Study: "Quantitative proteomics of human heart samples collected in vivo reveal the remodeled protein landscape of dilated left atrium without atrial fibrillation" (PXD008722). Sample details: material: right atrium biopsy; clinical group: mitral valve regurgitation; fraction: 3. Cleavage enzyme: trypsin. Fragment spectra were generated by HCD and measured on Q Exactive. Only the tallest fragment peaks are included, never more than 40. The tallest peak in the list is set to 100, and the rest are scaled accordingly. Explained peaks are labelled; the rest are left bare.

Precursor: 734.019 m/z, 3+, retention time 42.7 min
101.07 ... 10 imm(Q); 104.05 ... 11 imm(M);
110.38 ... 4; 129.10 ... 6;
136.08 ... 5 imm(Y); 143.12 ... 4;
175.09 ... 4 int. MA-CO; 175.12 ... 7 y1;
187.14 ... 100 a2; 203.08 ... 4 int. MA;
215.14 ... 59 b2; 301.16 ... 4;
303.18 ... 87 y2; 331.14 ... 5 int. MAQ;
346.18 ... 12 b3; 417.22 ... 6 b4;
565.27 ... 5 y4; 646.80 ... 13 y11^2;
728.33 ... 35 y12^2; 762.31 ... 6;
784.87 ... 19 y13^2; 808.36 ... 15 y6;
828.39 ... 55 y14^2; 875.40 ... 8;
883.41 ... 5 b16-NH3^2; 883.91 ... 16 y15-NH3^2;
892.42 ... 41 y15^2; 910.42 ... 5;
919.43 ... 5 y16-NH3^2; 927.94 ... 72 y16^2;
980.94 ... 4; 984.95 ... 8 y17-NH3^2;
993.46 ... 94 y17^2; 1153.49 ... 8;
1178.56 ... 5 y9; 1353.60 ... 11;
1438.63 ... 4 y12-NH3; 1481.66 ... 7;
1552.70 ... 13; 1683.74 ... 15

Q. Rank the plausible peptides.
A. TLMAQSIYGGRVDNEFDQR - very strong

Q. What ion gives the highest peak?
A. That peak, m/z 187.14, is a2: the first 2 residues (TL), charge 1+, minus CO.